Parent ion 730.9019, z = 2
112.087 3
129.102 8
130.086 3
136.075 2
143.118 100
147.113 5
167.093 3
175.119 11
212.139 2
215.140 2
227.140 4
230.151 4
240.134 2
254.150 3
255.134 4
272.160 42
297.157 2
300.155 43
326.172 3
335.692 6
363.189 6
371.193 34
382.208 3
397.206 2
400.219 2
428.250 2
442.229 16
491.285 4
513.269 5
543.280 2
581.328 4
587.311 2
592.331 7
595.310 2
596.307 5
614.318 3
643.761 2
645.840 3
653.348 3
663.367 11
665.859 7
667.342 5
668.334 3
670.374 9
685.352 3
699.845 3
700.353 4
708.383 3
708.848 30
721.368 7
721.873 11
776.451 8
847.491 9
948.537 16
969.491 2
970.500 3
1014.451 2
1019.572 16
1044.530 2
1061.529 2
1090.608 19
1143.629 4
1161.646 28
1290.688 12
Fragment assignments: 147.113 (y1), 363.189 (y3), 491.285 (y4), 592.331 (y5), 663.367 (y6), 776.451 (y7), 847.491 (y8), 948.537 (y9), 1019.572 (y10), 1090.608 (y11), 1161.646 (y12), 581.328 (y12++), 1290.688 (y13), 300.155 (b2), 371.193 (b3), 442.229 (b4), 513.269 (b5), 614.318 (b6), 685.352 (b7), 129.102 (y1-H2O), 130.086 (y1-NH3), 1143.629 (y12-H2O), 596.307 (b6-H2O), 667.342 (b7-H2O), 143.118 (a1), 272.160 (a2), 212.139 (int(TK-H2O)), 230.151 (int(TK))
Best match: [+57.0215]-LEAAATALATKSEK (prob. 80%)
Measured neutral mass: 1459.789 Da

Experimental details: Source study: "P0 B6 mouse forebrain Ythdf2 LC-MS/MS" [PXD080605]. The analysed material came from Mus musculus. Proteins were cut into peptides with trypsin. The measurements used Q Exactive Plus as the mass spectrometer and HCD for fragmentation.